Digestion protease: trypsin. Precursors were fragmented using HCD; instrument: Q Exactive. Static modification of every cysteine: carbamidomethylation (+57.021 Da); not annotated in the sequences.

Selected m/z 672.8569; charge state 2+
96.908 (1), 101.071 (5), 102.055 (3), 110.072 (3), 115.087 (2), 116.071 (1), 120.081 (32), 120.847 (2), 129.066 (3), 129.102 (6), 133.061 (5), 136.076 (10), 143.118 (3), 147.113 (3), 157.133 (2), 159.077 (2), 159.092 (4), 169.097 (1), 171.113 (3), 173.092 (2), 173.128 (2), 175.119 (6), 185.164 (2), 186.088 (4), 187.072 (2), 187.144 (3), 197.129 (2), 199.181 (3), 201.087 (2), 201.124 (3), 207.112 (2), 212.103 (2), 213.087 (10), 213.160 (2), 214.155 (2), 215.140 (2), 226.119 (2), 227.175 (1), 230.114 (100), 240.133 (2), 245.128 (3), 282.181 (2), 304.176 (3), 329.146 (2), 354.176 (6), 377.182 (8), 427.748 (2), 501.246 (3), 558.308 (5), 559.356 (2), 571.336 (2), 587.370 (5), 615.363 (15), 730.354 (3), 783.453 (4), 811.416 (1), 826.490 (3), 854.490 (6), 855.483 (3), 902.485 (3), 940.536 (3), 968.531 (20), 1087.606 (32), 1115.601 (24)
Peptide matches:
* RFPTLPAANFPN (confidence 99%)
Modified residues: none | Chemical formula: C63H93N17O16 | Monoisotopic mass: 1343.6986 Da | Source protein: Phycobiliprotein ApcE (Osc7112_1820, K9VFL6) | Location: 884-895 | Precursor neutral mass: 1343.699 Da | Residues whose order the peaks leave open: R1-F2, P3-L5, P6-A7
Ion assignments:
m/z 120.081: imm. F
m/z 133.061: y1
m/z 169.097: int. PA
m/z 186.088: int. AN
m/z 187.144: int. TL-CO
m/z 197.129: int. TL-H2O
m/z 212.103: y2-H2O
m/z 213.087: y2-NH3
m/z 215.140: int. TL
m/z 230.114: y2
m/z 240.133: int. PAA
m/z 245.128: int. FP
m/z 282.181: int. LPA
m/z 304.176: b2
m/z 354.176: int. PAAN
m/z 377.182: y3
m/z 427.748: b8²⁺
m/z 501.246: int. PAANF
m/z 558.308: b10²⁺
m/z 587.370: a5
m/z 615.363: b5
m/z 730.354: y7
m/z 783.453: b7
m/z 826.490: a8
m/z 854.490: b8
m/z 940.536: a9
m/z 968.531: b9
m/z 1087.606: a10
m/z 1115.601: b10